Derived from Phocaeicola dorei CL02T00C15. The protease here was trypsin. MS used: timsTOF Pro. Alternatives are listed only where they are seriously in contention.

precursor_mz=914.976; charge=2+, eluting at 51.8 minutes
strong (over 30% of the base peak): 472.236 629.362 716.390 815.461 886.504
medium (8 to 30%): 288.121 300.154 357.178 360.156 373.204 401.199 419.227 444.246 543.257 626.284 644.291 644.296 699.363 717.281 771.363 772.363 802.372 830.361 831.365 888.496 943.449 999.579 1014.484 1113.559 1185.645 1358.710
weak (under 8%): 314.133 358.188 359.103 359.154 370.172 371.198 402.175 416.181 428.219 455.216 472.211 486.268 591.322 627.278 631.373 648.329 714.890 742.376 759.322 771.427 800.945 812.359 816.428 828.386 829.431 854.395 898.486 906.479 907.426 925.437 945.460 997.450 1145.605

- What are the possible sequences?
  1. TADLAGDWLAVSPLTGNK [confident, 99%]

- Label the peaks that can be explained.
  y7 716.39; y6 629.36; y8 815.46; y9 886.50; b5 472.24; b9 943.45; b3 288.12; b4 401.20; b7 644.29; a5 444.25; y10 999.58; y11 1185.65; y4 419.23; y7-17 699.36; b10 1014.48; b7-18 626.28; internal ADL 300.15; a8 802.37; b8 830.36; internal DLAG 357.18; b11 1113.56; prec-17^2 906.48; b8-18 812.36; b9-18 925.44; y15^2 771.43; y14^2 714.89